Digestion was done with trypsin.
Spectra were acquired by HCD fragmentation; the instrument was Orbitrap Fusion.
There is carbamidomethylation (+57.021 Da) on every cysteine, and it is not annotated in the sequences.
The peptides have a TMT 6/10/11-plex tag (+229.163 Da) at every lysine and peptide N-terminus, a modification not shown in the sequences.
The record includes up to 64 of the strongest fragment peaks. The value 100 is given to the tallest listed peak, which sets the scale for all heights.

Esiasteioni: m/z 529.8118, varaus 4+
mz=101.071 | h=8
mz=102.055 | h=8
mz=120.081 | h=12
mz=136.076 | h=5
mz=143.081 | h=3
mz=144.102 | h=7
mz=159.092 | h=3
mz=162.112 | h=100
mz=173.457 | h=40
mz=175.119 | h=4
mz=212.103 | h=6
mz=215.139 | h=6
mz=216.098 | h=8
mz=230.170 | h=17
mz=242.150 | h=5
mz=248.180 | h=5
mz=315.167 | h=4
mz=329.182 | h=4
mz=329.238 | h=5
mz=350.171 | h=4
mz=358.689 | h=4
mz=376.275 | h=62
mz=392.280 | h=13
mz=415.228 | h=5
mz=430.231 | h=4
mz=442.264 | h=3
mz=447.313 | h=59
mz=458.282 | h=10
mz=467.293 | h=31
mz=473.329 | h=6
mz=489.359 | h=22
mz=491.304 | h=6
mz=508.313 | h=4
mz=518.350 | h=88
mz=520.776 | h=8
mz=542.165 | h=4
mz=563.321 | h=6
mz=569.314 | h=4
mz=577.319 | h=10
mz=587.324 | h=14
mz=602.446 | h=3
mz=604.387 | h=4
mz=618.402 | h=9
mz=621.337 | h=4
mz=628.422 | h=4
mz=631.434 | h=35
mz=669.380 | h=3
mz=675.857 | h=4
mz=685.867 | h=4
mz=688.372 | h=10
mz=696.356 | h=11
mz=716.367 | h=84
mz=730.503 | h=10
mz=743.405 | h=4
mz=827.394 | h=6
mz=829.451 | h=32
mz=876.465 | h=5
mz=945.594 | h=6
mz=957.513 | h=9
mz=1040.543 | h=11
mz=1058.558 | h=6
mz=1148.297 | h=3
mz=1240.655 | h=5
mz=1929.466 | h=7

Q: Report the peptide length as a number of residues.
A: 15 amino acid residues.

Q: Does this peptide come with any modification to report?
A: No modifications to list.

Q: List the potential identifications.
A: VEEEIQTLSQVLAAK
Probability: 99%

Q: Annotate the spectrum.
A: 101.071 -> Imm-Q; 102.055 -> Imm-E; 143.081 -> int AA; 215.139 -> int TL; 216.098 -> int SQ; 230.170 -> intact tag; 242.150 -> int IQ; 315.167 -> int SQV; 329.182 -> int LSQ; 329.238 -> b1; 376.275 -> y1; 430.231 -> int QTLS; 447.313 -> y2; 458.282 -> b2; 518.350 -> y3; 569.314 -> b3-18; 587.324 -> b3; 631.434 -> y4; 688.372 -> a4; 716.367 -> b4; 730.503 -> y5; 829.451 -> b5; 945.594 -> y7; 957.513 -> b6; 1040.543 -> b7-18; 1058.558 -> b7; 1240.655 -> b9-18

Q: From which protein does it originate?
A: Tumor protein D52 (TPD52, P55327), residues 86 to 100.

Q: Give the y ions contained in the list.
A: y1, y2, y3, y4, y5 and y7.

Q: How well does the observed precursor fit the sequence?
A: theoretical_mz=529.8121; error=-0.6 ppm.